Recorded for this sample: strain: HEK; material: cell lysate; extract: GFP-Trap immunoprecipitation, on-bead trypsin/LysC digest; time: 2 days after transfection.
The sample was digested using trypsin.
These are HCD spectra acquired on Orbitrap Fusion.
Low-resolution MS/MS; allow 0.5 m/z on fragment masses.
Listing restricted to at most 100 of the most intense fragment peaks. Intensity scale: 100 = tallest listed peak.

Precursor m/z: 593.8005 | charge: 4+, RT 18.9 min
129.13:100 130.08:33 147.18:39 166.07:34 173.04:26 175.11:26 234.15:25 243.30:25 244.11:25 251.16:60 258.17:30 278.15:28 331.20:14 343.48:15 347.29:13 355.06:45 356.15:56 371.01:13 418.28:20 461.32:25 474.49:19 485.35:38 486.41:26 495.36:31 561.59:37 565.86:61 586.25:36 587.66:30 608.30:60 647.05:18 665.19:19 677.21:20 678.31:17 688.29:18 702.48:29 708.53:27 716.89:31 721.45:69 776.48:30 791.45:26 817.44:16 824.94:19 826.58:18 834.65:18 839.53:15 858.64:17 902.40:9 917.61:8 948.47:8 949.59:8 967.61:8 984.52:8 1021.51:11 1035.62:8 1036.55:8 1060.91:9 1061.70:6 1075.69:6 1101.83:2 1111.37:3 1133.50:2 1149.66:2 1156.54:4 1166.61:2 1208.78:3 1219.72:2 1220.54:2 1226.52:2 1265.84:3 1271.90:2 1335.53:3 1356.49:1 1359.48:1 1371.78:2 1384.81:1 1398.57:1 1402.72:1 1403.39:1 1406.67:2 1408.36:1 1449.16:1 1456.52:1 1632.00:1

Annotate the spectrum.
y1 +K (147.18) | y2 +M (278.15) | y5 +SNE (608.30) | y6 +L (721.45) | y7 +I (834.65) | y9 +SN (1035.62) | y11^2+ +EK (647.05) | y14^2+ +EIN (824.94) | y17^3+ +DTK (665.19) | b2 +IH (251.16) | b4 +ED (495.36) | b14^2+ (826.58) | y1-H2O (129.13) | b2-NH3 (234.15) | b16-H2O^2+ (917.61) | y7-NH3 or b14-H2O^2+ (817.44) | y8 or b8-H2O (948.47)

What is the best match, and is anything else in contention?
IHEDTKEINEKSNILSNEMK
Chance of being right: 99%

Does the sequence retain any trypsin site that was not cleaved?
The number of missed sites is 2: after K6 and K11.